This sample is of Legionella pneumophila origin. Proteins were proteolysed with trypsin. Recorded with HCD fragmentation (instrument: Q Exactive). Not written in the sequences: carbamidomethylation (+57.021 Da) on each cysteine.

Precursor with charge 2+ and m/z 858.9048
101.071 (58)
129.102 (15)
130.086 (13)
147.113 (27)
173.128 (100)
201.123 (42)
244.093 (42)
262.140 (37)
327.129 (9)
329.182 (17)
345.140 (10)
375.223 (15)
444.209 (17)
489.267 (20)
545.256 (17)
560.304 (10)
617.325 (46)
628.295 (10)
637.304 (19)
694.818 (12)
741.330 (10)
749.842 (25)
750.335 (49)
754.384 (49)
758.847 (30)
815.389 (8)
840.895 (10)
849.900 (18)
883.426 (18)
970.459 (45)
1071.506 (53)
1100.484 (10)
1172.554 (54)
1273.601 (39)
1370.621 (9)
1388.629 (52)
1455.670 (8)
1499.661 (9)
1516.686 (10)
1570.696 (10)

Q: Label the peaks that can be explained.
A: y1 +K (147.113); y2 +D (262.140); y3 +L (375.223); y4 +N (489.267); y5 +A (560.304); y6 +G (617.325); y7 +H (754.384); y8 +E (883.426); y9 +S (970.459); y10 +T (1071.506); y11 +T (1172.554); y12 +T (1273.601); y12++ (637.304); y13 +D (1388.629); y13++ (694.818); y14 +Q (1516.686); y14++ (758.847); y15++ +L (815.389); b2 +SL (201.123); b3 +Q (329.182); b4 +D (444.209); b5 +T (545.256); b10 (1100.484); b14 (1455.670); b15 +D (1570.696); y1-H2O (129.102); y1-NH3 (130.086); y13-H2O (1370.621); y14-NH3 (1499.661); y14-H2O++ (749.842); y14-NH3++ (750.335); b6-H2O (628.295); a2 (173.128); prec-H2O++ (849.900); internal QD (244.093); internal QDT-H2O (327.129); internal QDT (345.140); imm(Q) (101.071)

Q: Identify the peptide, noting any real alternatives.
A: SLQDTTTSEHGANLDK
Confidence: secure
Not ruled out: none close

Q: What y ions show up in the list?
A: y1, y2, y3, y4, y5, y6, y7, y8, y9, y10, y11, y12, y13, y14 and y15.

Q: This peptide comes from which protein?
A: Coiled-coil-containing protein (NCTC12000_01719, A0A378K4P8), residues 243 to 258.